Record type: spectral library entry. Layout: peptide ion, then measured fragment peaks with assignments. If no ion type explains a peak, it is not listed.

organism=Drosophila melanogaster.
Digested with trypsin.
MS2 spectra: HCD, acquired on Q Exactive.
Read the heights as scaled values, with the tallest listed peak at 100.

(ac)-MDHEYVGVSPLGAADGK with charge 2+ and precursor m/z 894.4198
110.072	52	imm(H)
129.102	28	y1-H2O
130.086	9	y1-NH3
136.076	37	imm(Y)
147.113	16	y1
186.124	8	y2-H2O
187.107	8	y2-NH3
204.134	41	y2
225.098	10	int(DH-CO)
253.094	11	int(DH)
267.108	10	int(HE)
268.165	10	int(PLG)
319.162	21	y3
372.188	8	y4-H2O
382.135	8	int(DHE)
390.199	22	y4
398.148	25	a3
426.144	52	b3
461.237	12	y5
518.257	31	y6
525.267	13	int(PLGAAD)
527.190	18	a4
555.186	100	b4
690.254	11	a5
718.249	56	b5
728.399	40	y8
815.426	23	y9
817.312	26	b6
874.336	18	b7
971.516	33	y11
1042.434	8	b9-H2O
1060.441	10	b9
1070.584	15	y12
1233.650	13	y13
Assignment confidence: very high